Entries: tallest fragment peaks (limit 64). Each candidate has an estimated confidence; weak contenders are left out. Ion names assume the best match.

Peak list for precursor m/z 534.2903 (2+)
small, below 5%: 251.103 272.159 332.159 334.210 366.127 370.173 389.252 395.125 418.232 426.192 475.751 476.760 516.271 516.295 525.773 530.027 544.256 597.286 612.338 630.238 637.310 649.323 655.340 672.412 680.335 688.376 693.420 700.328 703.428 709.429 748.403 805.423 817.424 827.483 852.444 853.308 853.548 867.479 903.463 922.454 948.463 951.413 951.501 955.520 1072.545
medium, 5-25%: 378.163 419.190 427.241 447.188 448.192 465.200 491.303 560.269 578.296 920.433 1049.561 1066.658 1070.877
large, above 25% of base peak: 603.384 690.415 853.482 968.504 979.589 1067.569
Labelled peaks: 389.252 y2 +K(+86.04)R | 603.384 y4 +IT | 690.415 y5 +S | 853.482 y6 +Y | 427.241 y6²⁺ | 968.504 y7 +D | 378.163 b3 +VDY | 465.200 b4 +S | 672.412 y5-H2O | 418.232 y6-H2O²⁺ | 475.751 y7-H2O²⁺ | 447.188 b4-H2O | 560.269 b5-H2O | 525.773 precursor-NH3²⁺ | 1067.569 precursor | 251.103 internal YS | 366.127 internal DYS
Best hit: VDYSITK(+86.04)R (90%)
Modifications: hydroxyisobutyrylation on K7
Precursor neutral mass: 1066.566 Da
Order not shown by the fragments: I5-T6, K7-R8

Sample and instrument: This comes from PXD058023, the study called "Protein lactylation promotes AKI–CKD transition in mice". The analysed material came from Mus musculus. The sample: material: kidney. Digestion enzyme: trypsin. For these measurements the instrument was timsTOF Pro. The peak lists were processed by MaxQuant, which moves fragments of known charge to their 1+ m/z.